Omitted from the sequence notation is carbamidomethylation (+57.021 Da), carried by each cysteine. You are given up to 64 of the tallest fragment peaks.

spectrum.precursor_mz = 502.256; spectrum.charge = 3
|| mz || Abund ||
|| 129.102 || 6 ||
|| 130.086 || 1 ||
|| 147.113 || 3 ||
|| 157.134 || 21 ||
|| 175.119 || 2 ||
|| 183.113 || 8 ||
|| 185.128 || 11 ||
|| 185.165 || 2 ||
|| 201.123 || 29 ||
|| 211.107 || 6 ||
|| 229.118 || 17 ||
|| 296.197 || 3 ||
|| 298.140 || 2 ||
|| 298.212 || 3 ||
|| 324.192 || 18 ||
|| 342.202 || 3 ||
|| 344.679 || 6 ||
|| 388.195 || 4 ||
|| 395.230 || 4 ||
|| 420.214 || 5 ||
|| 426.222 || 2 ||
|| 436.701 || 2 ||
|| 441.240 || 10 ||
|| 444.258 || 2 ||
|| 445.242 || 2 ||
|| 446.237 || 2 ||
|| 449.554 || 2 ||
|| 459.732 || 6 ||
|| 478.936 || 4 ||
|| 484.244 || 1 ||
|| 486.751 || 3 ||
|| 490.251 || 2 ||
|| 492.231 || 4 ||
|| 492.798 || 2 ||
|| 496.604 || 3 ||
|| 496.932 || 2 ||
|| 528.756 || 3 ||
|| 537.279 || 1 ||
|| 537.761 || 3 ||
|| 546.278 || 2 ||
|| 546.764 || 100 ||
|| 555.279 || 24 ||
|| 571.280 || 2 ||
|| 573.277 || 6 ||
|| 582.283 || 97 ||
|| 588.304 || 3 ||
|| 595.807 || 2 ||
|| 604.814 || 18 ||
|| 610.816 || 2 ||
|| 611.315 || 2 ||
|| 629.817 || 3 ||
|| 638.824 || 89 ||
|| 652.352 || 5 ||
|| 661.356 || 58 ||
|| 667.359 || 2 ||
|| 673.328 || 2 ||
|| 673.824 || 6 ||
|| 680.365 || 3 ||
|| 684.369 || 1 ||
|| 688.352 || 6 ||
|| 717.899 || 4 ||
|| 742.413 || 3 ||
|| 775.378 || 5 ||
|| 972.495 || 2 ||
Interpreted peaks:
- y1, 175.12
- y4, 444.26
- y8++, 459.73
- y10++, 546.76
- y11++, 582.28
- y12++, 638.82
- y12+++, 426.22
- b2, 229.12
- b3, 342.20
- b7, 688.35
- y10-H2O++, 537.76
- y11-H2O++, 573.28
- y12-H2O++, 629.82
- b2-H2O, 211.11
- b3-H2O, 324.19
- b4-H2O, 395.23
- a2, 201.12
- internal LA-CO, 157.13
- internal LA, 185.13
Call: EVLASSTCGRPATR
ID confidence: 99%
Also possible: none in contention
Monoisotopic mass: 1503.7464 Da; Matched intensity: 65%; Bond coverage: 7 of 13; Neutral mass: 1503.746 Da

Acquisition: Conditions of this sample: run type: standard. The spectra were recorded with HCD fragmentation. The sample consists of synthetic peptides.